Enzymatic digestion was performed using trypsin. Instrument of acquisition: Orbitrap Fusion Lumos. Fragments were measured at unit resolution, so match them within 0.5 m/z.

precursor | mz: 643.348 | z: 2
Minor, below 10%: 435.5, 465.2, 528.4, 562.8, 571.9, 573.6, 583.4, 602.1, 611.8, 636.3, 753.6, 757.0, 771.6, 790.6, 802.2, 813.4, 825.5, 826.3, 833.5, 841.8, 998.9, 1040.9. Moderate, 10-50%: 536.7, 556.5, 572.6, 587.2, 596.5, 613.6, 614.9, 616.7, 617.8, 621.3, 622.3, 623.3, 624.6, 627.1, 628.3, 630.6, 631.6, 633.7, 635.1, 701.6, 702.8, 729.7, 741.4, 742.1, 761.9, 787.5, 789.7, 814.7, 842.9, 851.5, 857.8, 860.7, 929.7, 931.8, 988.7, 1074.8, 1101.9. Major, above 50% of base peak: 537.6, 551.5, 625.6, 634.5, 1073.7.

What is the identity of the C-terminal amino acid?
R = arginine.

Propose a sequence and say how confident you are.
1. LVGSDIEHFIR [confident, 99%]

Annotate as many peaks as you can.
435.5 [y3], 537.6 [y9++], 572.6 [y4], 573.6 [y4 iso1], 587.2 [y10++], 634.5 [precursor-H2O++], 701.6 [y5], 814.7 [y6], 833.5 [b8-H2O], 851.5 [b8], 929.7 [y7], 1073.7 [y9], 1074.8 [y9 iso1]

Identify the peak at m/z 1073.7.
At m/z 1073.7 the ion is y9, which denotes the last 9 residues (GSDIEHFIR), charge 1+.